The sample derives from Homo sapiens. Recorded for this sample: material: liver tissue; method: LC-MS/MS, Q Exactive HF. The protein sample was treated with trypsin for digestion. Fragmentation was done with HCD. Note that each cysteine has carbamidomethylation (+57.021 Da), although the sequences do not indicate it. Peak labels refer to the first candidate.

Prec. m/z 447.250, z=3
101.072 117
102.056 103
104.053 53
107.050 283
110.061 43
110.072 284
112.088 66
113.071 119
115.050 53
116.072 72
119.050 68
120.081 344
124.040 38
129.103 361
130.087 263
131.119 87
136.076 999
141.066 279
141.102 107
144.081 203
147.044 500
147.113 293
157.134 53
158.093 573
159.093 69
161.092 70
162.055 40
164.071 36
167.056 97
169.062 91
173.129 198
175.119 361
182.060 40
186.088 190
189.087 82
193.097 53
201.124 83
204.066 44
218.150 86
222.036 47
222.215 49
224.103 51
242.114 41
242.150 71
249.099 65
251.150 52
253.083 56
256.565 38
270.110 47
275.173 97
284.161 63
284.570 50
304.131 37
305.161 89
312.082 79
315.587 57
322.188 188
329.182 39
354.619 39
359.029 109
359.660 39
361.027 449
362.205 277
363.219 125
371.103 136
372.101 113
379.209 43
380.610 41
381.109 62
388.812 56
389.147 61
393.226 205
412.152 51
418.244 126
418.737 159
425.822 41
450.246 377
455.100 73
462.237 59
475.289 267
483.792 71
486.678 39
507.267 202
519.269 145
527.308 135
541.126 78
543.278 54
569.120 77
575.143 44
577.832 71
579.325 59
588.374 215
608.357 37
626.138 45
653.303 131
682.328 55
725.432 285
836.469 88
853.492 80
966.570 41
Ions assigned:
147.113  y_1 +K
218.150  y_2 +A
275.173  y_3 +G
362.205  y_4 +S
475.289  y_5 +L
588.374  y_6 +L
725.432  y_7 +H
363.219  y_7++
853.492  y_8 +Q
966.570  y_9 +L
483.792  y_9++
527.308  y_10++ +S
577.832  y_11++ +T
186.088  b_2 +NA
129.103  y_1-H2O
130.087  y_1-NH3
201.124  y_2-NH3
836.469  y_8-NH3
418.244  y_8-H2O++
418.737  y_8-NH3++
169.062  b_2-NH3
270.110  b_3-NH3
158.093  a_2
329.182  internal SLQ
379.209  internal LQH
101.072  Imm-Q
110.072  Imm-H
Rank 1: NATSLQHLLSGAK (confidence 0.99)
Modifications: none
Chemical formula: C57H98N18O19
Organism: Homo sapiens
Residues the ladder does not order: N1-A2